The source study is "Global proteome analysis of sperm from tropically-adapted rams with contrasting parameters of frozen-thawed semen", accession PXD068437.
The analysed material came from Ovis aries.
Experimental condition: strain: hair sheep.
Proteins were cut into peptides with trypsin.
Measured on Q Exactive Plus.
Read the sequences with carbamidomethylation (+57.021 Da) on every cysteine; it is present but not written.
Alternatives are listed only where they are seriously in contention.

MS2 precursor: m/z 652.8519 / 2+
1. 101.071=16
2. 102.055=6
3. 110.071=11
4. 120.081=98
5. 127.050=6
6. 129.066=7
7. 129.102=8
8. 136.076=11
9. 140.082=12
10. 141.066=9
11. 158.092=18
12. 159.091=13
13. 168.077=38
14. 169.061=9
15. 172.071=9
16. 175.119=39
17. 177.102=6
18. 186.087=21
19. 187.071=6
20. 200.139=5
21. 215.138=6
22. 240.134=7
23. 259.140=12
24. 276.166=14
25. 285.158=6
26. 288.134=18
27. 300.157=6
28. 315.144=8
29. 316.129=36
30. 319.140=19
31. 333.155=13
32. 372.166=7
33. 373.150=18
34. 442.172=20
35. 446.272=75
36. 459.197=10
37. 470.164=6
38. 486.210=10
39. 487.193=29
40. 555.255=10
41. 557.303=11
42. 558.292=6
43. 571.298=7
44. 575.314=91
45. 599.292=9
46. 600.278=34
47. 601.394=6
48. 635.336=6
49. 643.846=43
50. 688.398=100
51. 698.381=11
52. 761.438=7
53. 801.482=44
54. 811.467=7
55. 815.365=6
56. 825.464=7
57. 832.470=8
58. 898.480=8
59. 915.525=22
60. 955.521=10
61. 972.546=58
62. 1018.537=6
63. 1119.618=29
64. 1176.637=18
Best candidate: QGFGNLLEGLTR
Confidence: very high
Molecular formula: C57H93N17O18
Monoisotopic mass: 1303.6884 Da
Precursor error: +0.6 ppm
Matched intensity: 81%
Bonds covered: 10 of 11
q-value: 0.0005
Neutral mass: 1303.689 Da
Annotation: 175.119 [y1+], 276.166 [y2+], 446.272 [y4+], 575.314 [y5+], 688.398 [y6+], 801.482 [y7+], 915.525 [y8+], 972.546 [y9+], 1119.618 [y10+], 1176.637 [y11+], 186.087 [b2+], 333.155 [b3+], 259.140 [y2-NH3+], 557.303 [y5-H2O+], 558.292 [y5-NH3+], 955.521 [y9-NH3+], 168.077 [b2-H2O+], 169.061 [b2-NH3+], 315.144 [b3-H2O+], 316.129 [b3-NH3+], 372.166 [b4-H2O+], 373.150 [b4-NH3+], 486.210 [b5-H2O+], 487.193 [b5-NH3+], 599.292 [b6-H2O+], 600.278 [b6-NH3+], 101.071 [a1+], 158.092 [a2+], 643.846 [precursor-H2O++], 172.071 [GN internal], 187.071 [EG internal], 215.138 [LT internal], 285.158 [GNL internal], 300.157 [LEG internal], 319.140 [FGN internal], 102.055 [immonium E], 120.081 [immonium F]